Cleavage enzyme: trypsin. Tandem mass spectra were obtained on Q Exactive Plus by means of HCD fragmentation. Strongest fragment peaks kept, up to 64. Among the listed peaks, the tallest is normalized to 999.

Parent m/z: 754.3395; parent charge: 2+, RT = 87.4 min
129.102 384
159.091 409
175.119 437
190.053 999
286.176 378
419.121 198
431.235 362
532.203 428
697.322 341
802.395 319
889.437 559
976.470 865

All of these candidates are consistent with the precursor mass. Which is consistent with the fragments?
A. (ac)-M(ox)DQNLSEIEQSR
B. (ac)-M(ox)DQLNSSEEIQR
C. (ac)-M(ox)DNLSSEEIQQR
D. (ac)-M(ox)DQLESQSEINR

Chosen: C ((ac)-M(ox)DNLSSEEIQQR). Looking at matched b and y ions, we get 2 for A, 2 for B, 8 for C and 2 for D.

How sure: 99%
Fragment ions:
y1+ +R	175.12
y3+ +QQ	431.24
y6+ +EEI	802.40
y7+ +S	889.44
y8+ +S	976.47
b1+ +(ac)-M(ox)	190.05
b3+ +DN	419.12
b4+ +L	532.20